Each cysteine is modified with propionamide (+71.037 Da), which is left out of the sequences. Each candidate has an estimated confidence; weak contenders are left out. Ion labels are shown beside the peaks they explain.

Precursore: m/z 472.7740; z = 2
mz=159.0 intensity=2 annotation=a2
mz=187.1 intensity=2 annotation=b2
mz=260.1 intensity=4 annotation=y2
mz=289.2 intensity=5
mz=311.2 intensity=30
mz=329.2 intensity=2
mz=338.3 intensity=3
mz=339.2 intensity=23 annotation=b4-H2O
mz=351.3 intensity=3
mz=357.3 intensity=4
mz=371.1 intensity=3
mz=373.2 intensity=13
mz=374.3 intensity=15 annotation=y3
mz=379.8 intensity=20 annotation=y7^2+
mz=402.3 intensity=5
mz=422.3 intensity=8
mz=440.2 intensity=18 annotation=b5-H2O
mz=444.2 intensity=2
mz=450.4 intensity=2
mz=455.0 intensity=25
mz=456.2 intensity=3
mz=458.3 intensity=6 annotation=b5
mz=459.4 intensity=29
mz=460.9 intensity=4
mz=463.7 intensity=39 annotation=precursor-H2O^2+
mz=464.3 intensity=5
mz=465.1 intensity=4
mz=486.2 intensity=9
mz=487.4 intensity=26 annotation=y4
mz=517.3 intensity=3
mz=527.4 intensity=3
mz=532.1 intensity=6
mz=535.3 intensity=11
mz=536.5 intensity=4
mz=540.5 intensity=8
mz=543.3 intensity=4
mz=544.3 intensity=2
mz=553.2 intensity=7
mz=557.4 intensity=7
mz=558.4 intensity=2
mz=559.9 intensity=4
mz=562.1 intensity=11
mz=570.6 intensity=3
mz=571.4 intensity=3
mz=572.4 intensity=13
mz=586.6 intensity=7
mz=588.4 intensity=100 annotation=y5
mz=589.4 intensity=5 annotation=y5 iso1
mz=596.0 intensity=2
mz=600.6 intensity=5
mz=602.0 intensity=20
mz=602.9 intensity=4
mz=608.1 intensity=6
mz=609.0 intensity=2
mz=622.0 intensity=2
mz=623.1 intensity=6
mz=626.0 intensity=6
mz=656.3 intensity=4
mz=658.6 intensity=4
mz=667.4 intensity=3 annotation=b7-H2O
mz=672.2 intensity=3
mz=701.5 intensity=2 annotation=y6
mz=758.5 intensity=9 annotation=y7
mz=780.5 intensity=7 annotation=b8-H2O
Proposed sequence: EGGITLNLK 99%
Modified residues: none; Calculated monoisotopic mass: 943.5338 Da; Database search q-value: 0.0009; Neutral mass: 943.533 Da

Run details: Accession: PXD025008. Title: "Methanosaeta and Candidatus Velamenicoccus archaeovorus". Recorded for this sample: run type: fraction series; organism: Methanosaeta and Candidatus Velamenicoccus archaeovorus (enrichment culture); material: cells; medium: methanogenic medium with limonene as carbon source; fraction: gel slice 10. Proteins were subjected to digestion with trypsin. The fragmentation method was CID, and the measurements were made on LTQ Orbitrap Velos. Fragment masses are of low resolution, good to about 0.5 m/z.